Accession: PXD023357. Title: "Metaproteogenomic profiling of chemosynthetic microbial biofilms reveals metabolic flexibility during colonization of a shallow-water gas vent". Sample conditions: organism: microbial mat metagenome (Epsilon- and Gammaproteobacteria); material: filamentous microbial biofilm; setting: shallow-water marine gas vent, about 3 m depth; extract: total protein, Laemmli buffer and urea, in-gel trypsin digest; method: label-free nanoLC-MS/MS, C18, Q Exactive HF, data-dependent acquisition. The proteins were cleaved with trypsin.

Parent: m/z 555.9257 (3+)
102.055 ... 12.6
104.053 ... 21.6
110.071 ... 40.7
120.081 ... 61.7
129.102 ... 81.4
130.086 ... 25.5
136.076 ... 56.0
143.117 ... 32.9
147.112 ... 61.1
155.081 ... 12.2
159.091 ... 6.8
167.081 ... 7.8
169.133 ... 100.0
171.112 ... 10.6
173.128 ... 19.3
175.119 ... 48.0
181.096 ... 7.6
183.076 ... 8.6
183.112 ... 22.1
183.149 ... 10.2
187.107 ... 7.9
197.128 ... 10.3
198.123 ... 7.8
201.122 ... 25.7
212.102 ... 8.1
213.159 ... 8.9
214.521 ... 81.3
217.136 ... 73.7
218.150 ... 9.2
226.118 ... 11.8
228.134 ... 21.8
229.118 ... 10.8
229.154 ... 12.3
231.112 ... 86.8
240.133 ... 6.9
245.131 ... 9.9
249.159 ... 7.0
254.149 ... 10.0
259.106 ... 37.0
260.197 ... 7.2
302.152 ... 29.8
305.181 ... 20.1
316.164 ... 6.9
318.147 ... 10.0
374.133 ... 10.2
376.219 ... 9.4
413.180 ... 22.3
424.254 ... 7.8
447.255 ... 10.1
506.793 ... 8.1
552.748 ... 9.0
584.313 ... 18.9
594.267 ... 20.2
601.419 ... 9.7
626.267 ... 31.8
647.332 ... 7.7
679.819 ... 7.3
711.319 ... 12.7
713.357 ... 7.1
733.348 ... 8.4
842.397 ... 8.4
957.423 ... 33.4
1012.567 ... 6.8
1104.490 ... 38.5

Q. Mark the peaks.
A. 147.11 y1, 218.15 y2, 305.18 y3, 376.22 y4, 447.26 y5, 584.31 y6, 713.36 y7, 842.40 y8, 957.42 y9, 1104.49 y10, 552.75 y10^2, 626.27 y11^2, 711.32 y13^2, 245.13 b2, 302.15 b3, 129.10 y1-H2O, 130.09 y1-NH3, 201.12 y2-NH3, 594.27 y11-CH4SO^2, 217.14 a2, 318.15 internal GLM(ox), 102.06 E immonium, 104.05 M immonium, 110.07 H immonium, 120.08 F immonium

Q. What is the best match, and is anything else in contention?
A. IMGLM(ox)FDEEHAASAK, confident

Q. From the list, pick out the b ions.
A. b2 and b3.